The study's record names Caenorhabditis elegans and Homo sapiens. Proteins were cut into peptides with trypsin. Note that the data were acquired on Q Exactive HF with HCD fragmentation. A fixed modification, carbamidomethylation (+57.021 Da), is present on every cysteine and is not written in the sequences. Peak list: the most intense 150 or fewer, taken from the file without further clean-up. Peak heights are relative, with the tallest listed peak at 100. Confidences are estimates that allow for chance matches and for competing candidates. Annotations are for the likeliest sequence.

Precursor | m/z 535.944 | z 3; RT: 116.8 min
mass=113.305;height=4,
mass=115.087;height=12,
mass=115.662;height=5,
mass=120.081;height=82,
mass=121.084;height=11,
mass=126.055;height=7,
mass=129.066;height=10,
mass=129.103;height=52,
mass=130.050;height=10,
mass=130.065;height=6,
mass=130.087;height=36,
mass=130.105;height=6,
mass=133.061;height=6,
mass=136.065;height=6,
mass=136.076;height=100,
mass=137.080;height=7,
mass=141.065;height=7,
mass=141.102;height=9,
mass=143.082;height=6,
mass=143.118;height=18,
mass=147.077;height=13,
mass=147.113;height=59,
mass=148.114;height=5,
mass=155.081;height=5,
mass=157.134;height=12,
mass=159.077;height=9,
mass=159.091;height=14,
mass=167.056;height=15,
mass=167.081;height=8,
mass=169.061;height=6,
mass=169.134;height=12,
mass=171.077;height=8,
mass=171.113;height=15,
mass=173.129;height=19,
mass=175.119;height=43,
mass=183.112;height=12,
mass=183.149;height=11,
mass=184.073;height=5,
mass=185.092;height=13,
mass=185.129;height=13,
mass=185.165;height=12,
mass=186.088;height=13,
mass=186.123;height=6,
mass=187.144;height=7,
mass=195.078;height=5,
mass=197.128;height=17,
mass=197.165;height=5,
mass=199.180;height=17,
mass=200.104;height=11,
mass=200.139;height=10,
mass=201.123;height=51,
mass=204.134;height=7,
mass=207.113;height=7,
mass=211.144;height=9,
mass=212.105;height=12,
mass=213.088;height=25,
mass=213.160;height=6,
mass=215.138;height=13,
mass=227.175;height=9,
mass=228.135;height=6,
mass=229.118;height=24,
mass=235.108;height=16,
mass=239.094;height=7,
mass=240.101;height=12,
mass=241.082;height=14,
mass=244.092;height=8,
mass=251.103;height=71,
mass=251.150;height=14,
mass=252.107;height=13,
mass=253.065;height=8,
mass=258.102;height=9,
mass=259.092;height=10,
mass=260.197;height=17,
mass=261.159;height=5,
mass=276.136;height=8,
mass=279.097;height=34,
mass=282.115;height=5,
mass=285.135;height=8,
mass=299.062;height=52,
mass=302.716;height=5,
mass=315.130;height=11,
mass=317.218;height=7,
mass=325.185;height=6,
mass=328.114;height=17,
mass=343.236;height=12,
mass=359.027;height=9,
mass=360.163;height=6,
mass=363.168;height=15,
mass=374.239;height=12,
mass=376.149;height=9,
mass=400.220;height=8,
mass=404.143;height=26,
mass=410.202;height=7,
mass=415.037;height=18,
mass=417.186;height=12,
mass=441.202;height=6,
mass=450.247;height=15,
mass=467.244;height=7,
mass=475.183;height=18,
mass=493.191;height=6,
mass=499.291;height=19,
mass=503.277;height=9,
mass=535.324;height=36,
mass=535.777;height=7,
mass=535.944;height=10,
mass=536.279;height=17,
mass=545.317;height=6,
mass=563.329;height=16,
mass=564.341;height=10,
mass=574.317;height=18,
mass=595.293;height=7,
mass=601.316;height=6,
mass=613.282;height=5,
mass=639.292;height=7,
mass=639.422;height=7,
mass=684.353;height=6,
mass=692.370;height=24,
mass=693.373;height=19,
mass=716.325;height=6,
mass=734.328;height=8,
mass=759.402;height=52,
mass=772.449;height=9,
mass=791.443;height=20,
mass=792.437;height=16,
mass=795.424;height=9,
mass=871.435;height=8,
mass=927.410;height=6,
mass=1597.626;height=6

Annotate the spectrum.
y1 +K at 147.11; y2 +I at 260.20; y3 +N at 374.24; y4 +E at 503.28; y5 +A at 574.32; y7 +GQ at 759.40; b2 +EE at 259.09; b4 +YA at 493.19; b6 +QL at 734.33; y1-H2O at 129.10; y1-NH3 at 130.09; b2-H2O at 241.08; b3-H2O at 404.14; b4-H2O at 475.18; b6-H2O at 716.33; parent 3+ at 535.94; int(AEN) at 315.13; int(YAQ) at 363.17; imm(Y) at 136.08; imm(Y) M+1 at 137.08; y1 M+1 at 148.11; parent 3+ M+1 at 536.28

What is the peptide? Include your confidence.
EEYAQLIGQAENIK (high, 99%)

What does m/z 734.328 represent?
It is b6 at m/z 734.328: the first 6 residues (EEYAQL), charge 1+.

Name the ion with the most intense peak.
The annotation at m/z 136.076 is imm(Y), which stands for the immonium ion of tyrosine.

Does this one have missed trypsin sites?
Missed sites: 0.

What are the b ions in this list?
b2, b4 and b6.